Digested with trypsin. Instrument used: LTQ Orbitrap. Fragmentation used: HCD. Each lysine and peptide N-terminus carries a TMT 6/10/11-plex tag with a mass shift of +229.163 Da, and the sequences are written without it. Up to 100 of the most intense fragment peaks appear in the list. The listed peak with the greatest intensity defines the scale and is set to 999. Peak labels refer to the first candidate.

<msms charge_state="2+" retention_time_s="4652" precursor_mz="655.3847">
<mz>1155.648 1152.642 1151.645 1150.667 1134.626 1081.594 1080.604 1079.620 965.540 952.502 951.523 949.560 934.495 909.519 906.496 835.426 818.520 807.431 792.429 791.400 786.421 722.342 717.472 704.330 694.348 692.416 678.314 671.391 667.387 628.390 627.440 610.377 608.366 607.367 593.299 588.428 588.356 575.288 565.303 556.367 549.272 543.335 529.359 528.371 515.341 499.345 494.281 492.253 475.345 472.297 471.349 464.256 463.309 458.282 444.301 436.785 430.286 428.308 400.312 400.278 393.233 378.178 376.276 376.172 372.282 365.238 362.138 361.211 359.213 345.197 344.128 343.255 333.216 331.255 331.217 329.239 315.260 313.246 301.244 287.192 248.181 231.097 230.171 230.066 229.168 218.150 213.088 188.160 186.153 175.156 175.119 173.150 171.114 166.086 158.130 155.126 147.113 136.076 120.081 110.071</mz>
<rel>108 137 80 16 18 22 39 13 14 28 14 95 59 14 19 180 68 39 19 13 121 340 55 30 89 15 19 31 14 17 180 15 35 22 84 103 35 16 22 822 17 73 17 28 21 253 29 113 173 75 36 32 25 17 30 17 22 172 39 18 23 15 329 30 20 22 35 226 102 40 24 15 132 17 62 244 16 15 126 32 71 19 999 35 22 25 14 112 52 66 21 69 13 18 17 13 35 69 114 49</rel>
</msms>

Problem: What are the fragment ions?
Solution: tag ion (230.171), a1 (333.216), internal-MTE-H2O (344.128), b1 (361.211), internal-MTE (362.138), y1 (376.276), a2 (464.256), y2 (475.345), b2 (492.253), a3 (565.303), b3-H2O (575.288), y3 (588.428), b3 (593.299), a4 (694.348), b4-H2O (704.330), y4 (717.472), b4 (722.342), a5 (807.431), y5 (818.520), b5 (835.426), a6 (906.496), b6 (934.495), y6 (949.560)

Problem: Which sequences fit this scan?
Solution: MMTEIVK, 99%

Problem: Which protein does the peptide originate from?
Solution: Protein diaphanous homolog 2 (DIAPH2, O60879), residues 271 to 277.